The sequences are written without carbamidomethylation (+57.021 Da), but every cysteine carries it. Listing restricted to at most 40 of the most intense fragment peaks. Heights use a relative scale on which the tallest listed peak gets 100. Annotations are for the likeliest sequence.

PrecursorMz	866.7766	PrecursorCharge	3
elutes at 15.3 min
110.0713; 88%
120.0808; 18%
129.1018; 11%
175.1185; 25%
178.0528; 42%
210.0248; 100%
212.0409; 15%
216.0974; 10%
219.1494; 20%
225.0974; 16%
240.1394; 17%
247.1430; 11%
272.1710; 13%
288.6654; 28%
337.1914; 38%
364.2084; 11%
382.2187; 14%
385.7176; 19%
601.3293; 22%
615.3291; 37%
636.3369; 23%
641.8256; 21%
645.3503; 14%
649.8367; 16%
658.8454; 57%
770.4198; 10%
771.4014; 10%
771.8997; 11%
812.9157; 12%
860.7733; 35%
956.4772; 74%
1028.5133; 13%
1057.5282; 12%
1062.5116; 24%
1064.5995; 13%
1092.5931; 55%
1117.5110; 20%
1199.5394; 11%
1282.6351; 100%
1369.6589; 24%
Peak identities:
y1 +R	175.1185
y10	956.4772
y11 +T	1057.5282
y14 +PGA	1282.6351
y14 2+	641.8256
y15 +S	1369.6589
b3 +RPQ	382.2187
b4 2+ +P	240.1394
b5 2+ +P	288.6654
b6 2+ +P	337.1914
b7 2+ +P	385.7176
b11	1092.5931
b12 2+ +H	615.3291
b13 2+ +S	658.8454
b16 2+ +PGA	771.4014
b3-H2O	364.2084
b13-H2O 2+	649.8367
b17-H2O 2+	812.9157
a11	1064.5995
parent-H2O 3+	860.7733
int. HS	225.0974
Imm-H	110.0713
b16 2+ 13C	771.8997
Proposed sequence: RPQPPPPPPGAHSPGATPGPGTATAER
Est. probability: 90%
Lower-ranked matches: none close
Modifications: none | Explained intensity: 66% | From protein: Synapsin-1 (SYN1, P17600) | Protein positions: 27-53 | Species: Homo sapiens | Measured neutral mass: 2597.308 Da

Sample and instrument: The sample derives from Homo sapiens. Conditions of this sample: run type: fraction series; material: post-mortem brain tissue; clinical group: dementia; fraction: ERLIC fraction 05. Fragmentation method: HCD.